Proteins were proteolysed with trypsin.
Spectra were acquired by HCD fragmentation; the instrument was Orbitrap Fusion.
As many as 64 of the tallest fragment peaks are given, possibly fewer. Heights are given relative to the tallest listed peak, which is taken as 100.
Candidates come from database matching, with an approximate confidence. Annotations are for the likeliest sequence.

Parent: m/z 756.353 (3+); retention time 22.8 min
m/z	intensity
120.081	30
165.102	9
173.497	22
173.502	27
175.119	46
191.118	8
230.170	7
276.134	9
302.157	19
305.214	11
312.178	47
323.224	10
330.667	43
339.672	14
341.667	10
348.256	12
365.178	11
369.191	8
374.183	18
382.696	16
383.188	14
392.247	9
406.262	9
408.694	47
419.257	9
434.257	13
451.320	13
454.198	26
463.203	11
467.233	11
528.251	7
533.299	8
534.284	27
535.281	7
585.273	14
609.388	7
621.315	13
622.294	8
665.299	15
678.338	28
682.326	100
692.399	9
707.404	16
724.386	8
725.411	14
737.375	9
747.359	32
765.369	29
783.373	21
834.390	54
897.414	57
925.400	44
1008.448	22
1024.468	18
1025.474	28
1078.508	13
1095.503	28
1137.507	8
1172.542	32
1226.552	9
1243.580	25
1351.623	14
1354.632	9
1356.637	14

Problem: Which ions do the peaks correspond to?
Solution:
mz,ion
175.119,y(1) +R
312.178,y(2) +H
528.251,y(4) +SE
585.273,y(5) +G
682.326,y(6) +P
341.667,y(6)++
783.373,y(7) +T
897.414,y(8) +N
1025.474,y(9) +Q
1172.542,y(10) +F
1243.580,y(11) +A
622.294,y(11)++
419.257,b(2) +[TMTpro]-GG
534.284,b(3) +D
621.315,b(4) +S
678.338,b(5) +G
765.369,b(6) +S
925.400,b(7) +C[Carbamidomethyl]
1024.468,b(8) +V
1095.503,b(9) +A
665.299,y(6)-NH3
383.188,y(7)-H2O++
1008.448,y(9)-NH3
1226.552,y(11)-NH3
747.359,b(6)-H2O
737.375,a(6)
276.134,int(FQ)
120.081,imm(F)
305.214,whole tag

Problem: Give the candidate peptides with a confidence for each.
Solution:
- [TMTpro]-GGDSGSC[Carbamidomethyl]VAFQNTPGSEHR [firm, 99%]

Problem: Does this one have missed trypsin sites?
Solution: None.

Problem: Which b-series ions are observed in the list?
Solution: b2, b3, b4, b5, b6, b7, b8 and b9.

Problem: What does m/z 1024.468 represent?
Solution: That peak, m/z 1024.468, is b(8): the first 8 residues (GGDSGSCV), charge 1+.

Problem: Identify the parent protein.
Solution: Solute carrier family 25 member 3 (Tmpo, A0A8I6AFR4), residues 437 to 455.